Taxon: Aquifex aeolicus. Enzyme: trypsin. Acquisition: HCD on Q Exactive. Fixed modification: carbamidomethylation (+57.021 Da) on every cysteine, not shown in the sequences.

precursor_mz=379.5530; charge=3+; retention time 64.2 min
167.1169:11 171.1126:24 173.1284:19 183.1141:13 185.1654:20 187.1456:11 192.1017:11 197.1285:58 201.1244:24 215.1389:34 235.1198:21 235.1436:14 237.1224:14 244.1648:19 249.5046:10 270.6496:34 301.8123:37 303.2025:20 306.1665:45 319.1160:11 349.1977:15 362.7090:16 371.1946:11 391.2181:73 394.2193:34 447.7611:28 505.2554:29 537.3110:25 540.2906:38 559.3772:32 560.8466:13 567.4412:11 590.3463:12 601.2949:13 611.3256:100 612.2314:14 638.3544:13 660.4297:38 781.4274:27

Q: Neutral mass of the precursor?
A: Using (m/z − 1.00728) × 3, the mass is 1135.637 Da.

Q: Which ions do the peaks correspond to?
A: 540.2906 [y4], 270.6496 [y4(2+)], 611.3256 [y5 +A], 306.1665 [y5(2+)], 362.7090 [y6(2+) +I], 781.4274 [y7 +G], 391.2181 [y7(2+)], 447.7611 [y8(2+) +I], 215.1389 [a2]

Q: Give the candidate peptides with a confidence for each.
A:
1) ELIGIAHRVE | very high, 99%

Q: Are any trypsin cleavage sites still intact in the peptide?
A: 1 found, after R8.

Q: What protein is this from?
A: Putative dihydroorotate dehydrogenase A (fumarate) (pyrD, O66461), residues 297 to 306.

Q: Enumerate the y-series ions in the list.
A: y4, y5, y6, y7 and y8.

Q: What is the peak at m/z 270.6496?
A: What appears at m/z 270.6496 is y4(2+), namely the last 4 residues (HRVE), charge 2+.